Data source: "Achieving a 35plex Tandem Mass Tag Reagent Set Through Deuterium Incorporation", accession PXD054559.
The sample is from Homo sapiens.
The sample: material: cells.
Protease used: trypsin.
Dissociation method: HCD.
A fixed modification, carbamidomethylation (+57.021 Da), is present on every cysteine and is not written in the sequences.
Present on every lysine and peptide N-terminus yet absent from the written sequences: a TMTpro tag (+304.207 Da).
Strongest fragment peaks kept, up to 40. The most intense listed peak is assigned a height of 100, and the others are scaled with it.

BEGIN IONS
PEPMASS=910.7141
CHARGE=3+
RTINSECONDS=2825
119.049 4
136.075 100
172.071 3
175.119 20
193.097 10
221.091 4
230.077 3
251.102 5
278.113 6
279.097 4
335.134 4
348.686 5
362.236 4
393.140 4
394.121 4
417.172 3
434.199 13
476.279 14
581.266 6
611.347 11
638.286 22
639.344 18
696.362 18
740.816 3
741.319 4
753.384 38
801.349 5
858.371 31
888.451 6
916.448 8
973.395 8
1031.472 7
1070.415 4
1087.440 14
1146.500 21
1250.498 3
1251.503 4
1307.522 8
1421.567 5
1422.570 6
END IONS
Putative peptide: GGGYGGYDDYNGYNDGYGFGSDR (confident)
Modifications: only the fixed ones | Theoretical neutral mass: 2729.1227 Da | Error: -0.8 ppm | Cleavages seen: 19 of 22 | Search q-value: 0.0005 | Source protein: Heterogeneous nuclear ribonucleoprotein H (HNRNPH1, P31943) | Location: 237-259 | Peptide ends: one end was not made by the enzyme
Peak assignments: Y immonium (136.08), b6 (753.38), y8 (858.37), y6 (638.29), b9 (1146.50), y1 (175.12), b4 (639.34), b5 (696.36), y10 (1087.44), b3 (476.28), y4 (434.20), a4 (611.35), internal-GY-CO (193.10), y12 (1307.52), b7 (916.45), y9 (973.40), b8 (1031.47), internal-YN (278.11), y13 iso1 (1422.57), a7 (888.45), y5 (581.27), internal-YD-CO (251.10), y13 (1421.57), y7 (801.35), y10-NH3 (1070.42), b1 (362.24), internal-DYN (393.14), internal-YNG (335.13), internal-YDD (394.12), internal-YD (279.10), internal-GY (221.09), y11 iso1 (1251.50), internal-NG (172.07), internal-ND (230.08), y11 (1250.50), y4-NH3 (417.17)